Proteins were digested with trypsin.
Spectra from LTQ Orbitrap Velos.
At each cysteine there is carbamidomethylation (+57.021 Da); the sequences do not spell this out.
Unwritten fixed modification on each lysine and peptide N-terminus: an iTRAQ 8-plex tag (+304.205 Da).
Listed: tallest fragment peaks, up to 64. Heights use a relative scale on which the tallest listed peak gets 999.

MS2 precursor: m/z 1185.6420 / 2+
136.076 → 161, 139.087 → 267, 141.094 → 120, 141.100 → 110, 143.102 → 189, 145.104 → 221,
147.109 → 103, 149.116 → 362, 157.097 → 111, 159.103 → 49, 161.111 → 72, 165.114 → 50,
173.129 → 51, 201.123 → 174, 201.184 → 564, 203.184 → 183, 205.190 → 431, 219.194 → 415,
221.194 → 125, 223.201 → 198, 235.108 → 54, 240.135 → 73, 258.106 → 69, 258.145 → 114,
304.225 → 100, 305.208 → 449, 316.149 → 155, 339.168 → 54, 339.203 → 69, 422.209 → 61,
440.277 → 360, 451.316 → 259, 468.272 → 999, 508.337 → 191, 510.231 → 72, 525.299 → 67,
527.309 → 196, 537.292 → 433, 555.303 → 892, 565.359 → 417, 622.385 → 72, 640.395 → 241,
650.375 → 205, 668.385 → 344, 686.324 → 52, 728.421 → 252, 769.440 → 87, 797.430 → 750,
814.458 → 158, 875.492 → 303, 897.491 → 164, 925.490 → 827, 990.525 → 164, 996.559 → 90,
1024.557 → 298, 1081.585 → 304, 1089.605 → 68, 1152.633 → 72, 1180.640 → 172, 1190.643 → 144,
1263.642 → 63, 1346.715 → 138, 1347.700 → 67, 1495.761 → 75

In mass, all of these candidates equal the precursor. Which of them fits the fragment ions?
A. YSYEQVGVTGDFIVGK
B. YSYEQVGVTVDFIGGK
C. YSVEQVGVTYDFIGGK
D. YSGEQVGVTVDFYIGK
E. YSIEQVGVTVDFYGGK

E, namely YSIEQVGVTVDFYGGK. Ion types: b and y; matched: 4 for A, 5 for B, 5 for C, 4 for D and 17 for E.

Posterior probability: 99%
Ions assigned: [(136.076, "imm(Y)"), (157.097, "int(VG)"), (173.129, "int(SI-CO)"), (201.123, "int(SI)"), (240.135, "int(GVT-H2O)"), (258.106, "int(EQ)"), (258.145, "int(GVT)"), (316.149, "int(TVD)"), (440.277, "a1"), (451.316, "y1"), (468.272, "b1"), (508.337, "y2"), (527.309, "a2"), (537.292, "b2-H2O"), (555.303, "b2"), (565.359, "y3"), (640.395, "a3"), (650.375, "b3-H2O"), (668.385, "b3"), (728.421, "y4"), (769.440, "a4"), (797.430, "b4"), (875.492, "y5"), (897.491, "a5"), (925.490, "b5"), (990.525, "y6"), (996.559, "a6"), (1024.557, "b6"), (1081.585, "b7"), (1089.605, "y7"), (1180.640, "b8"), (1190.643, "y8"), (1346.715, "y10")]